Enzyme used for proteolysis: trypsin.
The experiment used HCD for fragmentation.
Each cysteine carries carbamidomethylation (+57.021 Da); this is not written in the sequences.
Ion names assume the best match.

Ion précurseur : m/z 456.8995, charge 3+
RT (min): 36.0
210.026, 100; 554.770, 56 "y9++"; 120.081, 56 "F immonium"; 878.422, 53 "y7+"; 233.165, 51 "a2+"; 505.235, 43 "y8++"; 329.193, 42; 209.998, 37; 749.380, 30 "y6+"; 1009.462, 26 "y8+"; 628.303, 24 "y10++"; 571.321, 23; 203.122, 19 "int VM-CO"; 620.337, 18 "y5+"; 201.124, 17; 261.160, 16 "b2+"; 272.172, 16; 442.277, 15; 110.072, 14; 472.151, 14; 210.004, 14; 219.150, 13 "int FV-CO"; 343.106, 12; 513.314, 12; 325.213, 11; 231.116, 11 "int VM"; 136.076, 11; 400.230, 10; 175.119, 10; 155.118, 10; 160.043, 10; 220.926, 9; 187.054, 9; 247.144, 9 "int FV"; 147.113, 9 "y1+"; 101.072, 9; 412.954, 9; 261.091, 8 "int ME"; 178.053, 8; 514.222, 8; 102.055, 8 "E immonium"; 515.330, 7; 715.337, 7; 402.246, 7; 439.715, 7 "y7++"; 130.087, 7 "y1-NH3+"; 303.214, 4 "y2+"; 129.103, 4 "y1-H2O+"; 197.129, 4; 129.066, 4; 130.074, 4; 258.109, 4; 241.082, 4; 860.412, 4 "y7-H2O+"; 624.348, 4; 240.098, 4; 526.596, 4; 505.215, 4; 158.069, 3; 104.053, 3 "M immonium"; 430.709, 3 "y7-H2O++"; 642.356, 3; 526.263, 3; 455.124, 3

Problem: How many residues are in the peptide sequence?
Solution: A total of 11 residues.

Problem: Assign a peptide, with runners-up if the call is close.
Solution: LFVMEESTERK - high, 99%

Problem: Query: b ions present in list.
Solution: b2.